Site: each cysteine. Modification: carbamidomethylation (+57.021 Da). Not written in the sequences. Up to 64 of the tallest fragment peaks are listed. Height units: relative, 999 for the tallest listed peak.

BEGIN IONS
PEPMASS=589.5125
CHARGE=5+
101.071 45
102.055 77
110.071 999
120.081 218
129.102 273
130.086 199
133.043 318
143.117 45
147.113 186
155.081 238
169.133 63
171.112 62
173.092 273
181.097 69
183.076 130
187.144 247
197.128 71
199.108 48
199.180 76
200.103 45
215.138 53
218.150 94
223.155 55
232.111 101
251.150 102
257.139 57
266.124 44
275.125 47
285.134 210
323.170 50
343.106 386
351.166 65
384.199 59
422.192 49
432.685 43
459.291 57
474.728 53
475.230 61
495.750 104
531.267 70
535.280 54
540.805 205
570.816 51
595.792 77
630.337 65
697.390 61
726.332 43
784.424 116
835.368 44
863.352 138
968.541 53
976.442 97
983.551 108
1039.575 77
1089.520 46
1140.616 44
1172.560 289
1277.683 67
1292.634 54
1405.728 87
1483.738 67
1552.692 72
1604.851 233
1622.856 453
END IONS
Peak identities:
147.113,y1 +K
218.150,y2 +A
459.291,y4 +QL
697.390,y6 +TH
784.424,y7 +S
968.541,y9 +AL
1039.575,y10 +A
1140.616,y11 +T
570.816,y11²⁺
1277.683,y12 +H
1622.856,y15 +PTF
129.102,y1-H2O
130.086,y1-NH3
384.199,y7-NH3²⁺
630.337,y12-H2O²⁺
1604.851,y15-H2O
183.076,b2-H2O
343.106,b3-H2O
863.352,b7-H2O
976.442,b8-H2O
1089.520,b9-H2O
595.792,b10-H2O²⁺
102.055,a1
173.092,a2
171.112,int PT-CO
181.097,int PT-H2O
187.144,int IT-CO
197.128,int IT-H2O
199.108,int PT
215.138,int IT
223.155,int HL-CO
251.150,int HL
257.139,int FH-CO
266.124,int HQ
285.134,int FH
422.192,int FHH
101.071,Q immonium
110.071,H immonium
120.081,F immonium
133.043,C(cam) immonium
Leading candidate: EACVFHHLITLPTFHTAALSTHQLAK
Est. probability: 0.90
Other possibilities: none in contention
Chemical formula: C134H207N37O36S | Calculated monoisotopic mass: 2942.5225 Da | Precursor error: +1.2 ppm | Share of listed intensity explained: 74% | Cleavages seen: 10 of 25 | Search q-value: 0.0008 | Neutral mass: 2942.526 Da

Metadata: The digest was prepared with trypsin. Analysis was carried out on Q Exactive. These are deconvoluted peaks, so an ion of higher charge, the precursor included, can appear at its 1+ m/z.